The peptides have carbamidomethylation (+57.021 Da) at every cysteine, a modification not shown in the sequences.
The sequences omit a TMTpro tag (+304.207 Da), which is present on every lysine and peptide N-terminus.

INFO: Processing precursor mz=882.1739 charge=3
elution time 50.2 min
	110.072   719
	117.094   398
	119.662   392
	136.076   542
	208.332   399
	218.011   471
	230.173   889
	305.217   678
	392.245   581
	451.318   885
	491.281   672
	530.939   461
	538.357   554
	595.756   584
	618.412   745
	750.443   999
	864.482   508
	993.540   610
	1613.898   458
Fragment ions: 451.318 [y1], 538.357 [y2], 750.443 [y4], 864.482 [y5], 392.245 [b1], 618.412 [b3], 993.540 [b6], 305.217 [tag ion]
Ranked matches:
1. SLLMEDLLEKNPDSK	secure
Calculated mass: 2643.4975 Da
Mass error: +0.9 ppm
Matched intensity: 48%
Bonds covered: 7 of 14
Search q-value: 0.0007
Taxon: Mus musculus
Precursor neutral mass: 2643.500 Da
Order not fixed by the main ion series: M4-D6, L7-K10, P12-D13

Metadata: The biological material was derived from Mus musculus. Recorded for this sample: material: medial prefrontal cortex. The proteins had been digested by trypsin. Acquisition was done on Orbitrap Fusion Lumos.